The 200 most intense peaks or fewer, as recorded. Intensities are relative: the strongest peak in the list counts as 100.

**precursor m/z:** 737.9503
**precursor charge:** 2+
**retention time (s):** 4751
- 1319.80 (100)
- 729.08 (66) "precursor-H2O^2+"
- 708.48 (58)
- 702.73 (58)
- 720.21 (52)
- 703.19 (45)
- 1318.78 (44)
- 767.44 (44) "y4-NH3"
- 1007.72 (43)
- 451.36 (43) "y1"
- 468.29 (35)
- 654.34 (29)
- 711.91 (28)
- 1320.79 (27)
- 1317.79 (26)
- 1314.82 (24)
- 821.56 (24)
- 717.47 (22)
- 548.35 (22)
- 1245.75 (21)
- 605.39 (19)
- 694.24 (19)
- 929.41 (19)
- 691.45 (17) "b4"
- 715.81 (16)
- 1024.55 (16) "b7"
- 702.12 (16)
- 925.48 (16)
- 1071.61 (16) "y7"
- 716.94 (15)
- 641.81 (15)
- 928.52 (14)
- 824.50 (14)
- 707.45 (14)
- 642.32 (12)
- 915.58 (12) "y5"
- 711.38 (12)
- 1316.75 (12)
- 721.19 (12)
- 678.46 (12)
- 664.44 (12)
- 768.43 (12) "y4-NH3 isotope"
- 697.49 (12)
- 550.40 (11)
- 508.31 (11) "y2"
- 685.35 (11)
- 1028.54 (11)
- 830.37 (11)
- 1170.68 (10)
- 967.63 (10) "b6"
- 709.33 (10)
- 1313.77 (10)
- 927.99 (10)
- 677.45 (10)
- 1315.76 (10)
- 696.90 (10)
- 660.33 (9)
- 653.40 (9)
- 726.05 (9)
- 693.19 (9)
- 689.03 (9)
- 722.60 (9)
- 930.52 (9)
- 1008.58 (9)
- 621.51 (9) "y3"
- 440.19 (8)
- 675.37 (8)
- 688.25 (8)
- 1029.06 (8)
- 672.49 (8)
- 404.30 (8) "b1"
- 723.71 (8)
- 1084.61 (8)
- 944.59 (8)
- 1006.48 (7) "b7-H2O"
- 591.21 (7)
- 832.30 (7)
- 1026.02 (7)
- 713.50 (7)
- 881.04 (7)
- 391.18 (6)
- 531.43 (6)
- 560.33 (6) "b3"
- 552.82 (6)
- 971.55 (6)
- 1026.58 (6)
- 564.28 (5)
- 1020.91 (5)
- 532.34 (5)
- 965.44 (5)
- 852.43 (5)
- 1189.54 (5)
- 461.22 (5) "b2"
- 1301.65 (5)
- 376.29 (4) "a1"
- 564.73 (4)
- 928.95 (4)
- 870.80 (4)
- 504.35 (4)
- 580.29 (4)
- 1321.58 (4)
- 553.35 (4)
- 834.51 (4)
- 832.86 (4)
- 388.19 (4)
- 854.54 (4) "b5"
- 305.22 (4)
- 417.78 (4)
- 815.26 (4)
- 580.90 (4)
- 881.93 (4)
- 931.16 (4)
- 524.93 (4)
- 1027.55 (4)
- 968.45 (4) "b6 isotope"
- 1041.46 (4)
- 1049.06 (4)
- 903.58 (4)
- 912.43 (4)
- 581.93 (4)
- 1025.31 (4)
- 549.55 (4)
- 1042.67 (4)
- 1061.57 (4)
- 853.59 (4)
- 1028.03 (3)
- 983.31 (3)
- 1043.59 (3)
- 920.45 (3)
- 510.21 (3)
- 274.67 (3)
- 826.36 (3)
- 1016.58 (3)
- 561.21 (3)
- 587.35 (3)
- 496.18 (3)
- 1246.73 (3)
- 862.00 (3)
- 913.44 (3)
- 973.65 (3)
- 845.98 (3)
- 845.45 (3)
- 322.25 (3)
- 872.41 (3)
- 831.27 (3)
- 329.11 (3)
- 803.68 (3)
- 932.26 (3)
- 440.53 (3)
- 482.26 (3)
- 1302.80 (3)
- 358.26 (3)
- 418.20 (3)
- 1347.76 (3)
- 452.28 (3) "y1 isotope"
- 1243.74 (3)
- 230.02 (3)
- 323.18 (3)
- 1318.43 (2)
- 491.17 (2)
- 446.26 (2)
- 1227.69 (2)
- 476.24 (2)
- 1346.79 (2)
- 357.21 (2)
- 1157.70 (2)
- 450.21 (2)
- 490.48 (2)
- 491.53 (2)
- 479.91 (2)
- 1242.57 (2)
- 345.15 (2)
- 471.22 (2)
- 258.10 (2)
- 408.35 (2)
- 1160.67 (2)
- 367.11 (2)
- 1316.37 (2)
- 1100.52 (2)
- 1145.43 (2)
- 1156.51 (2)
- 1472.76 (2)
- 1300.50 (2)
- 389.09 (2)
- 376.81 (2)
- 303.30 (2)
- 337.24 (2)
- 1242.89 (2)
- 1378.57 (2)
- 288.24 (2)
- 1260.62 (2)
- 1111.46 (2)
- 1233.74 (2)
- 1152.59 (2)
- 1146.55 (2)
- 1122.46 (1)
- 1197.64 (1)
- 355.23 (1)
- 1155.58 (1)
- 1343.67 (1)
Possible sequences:
1. [TMTpro]-VGVMYLGK[TMTpro] 0.90
Theoretical neutral mass: 1473.8875 Da | Matched intensity: 16% | Cleavages seen: 7 of 7 | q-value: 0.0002 | Observed mass: 1473.886 Da

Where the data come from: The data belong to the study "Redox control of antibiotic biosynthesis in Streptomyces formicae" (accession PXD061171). Organism: Streptomyces formicae. Experimental condition: material: whole-cell biomass; medium: SFM agar; time: 5 days growth. Protein digestion was performed with trypsin. Mass spectrometer Orbitrap Eclipse, fragmentation CID. MS2 resolution: low (0.5 m/z tolerance).